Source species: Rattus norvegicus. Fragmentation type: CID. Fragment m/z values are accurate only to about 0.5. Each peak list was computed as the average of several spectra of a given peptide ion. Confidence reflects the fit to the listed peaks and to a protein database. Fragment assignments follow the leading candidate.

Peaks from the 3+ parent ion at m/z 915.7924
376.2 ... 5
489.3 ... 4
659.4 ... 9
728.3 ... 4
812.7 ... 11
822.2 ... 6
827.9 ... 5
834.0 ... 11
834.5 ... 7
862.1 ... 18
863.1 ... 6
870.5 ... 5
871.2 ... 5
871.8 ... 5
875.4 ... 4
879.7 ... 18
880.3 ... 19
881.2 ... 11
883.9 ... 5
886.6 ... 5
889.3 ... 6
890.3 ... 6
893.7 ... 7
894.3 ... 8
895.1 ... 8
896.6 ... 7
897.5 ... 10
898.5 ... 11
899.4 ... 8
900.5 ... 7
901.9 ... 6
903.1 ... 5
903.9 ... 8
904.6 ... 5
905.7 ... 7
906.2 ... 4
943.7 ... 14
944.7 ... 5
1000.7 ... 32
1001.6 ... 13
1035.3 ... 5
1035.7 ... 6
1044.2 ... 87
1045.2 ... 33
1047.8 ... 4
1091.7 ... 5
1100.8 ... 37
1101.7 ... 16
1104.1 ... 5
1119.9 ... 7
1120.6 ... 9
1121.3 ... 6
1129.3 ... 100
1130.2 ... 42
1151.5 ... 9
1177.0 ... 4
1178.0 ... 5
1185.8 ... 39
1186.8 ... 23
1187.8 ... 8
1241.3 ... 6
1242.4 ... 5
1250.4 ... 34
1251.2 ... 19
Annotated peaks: 862.1 -> y_14++, 943.7 -> y_15++ +Y, 1000.7 -> y_16++ +N, 1044.2 -> y_17++ +S, 1100.8 -> y_18++ +L, 1129.3 -> y_19++ +G, 1185.8 -> y_20++ +L, 1250.4 -> y_21++ +E, 834.0 -> y_21+++, 376.2 -> b_3 +FVE, 489.3 -> b_4 +L, 659.4 -> b_6 +GL, 812.7 -> b_14++ or y_13++, 903.9 -> b_16-H2O++ or b_16-NH3++
Likeliest peptide: FVELGLSNYVSWEVAEIC(+57.02)TLC(+57.02)KK
ID confidence: 90%
Modifications: carbamidomethylation on C18 and carbamidomethylation on C21 | Molecular formula: C124H193N29O37S2 | Theoretical neutral mass: 2744.3554 Da | Share of listed intensity explained: 48%